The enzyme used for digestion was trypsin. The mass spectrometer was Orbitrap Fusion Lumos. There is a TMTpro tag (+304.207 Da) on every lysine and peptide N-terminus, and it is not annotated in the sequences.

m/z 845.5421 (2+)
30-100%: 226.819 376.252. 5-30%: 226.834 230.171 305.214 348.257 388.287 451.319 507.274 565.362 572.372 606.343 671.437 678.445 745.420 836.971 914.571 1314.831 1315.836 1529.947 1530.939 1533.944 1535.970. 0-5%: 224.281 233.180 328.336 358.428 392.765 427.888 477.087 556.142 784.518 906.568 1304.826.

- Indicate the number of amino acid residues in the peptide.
  10 residues long.

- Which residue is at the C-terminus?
  The residue is lysine (K).

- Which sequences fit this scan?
  - APVVIEVLNK - near certain, 99%

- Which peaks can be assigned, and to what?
  305.214 (cleaved tag), 348.257 (a1), 376.252 (b1), 451.319 (y1), 565.362 (y2), 572.372 (b3), 671.437 (b4), 678.445 (y3), 784.518 (b5), 1314.831 (y9)

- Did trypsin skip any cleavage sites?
  No site was missed.

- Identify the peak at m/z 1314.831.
  m/z 1314.831 is labelled y9, which refers to the last 9 residues (PVVIEVLNK), charge 1+.

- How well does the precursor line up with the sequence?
  The computed m/z is 845.5416; the error is therefore +0.6 ppm.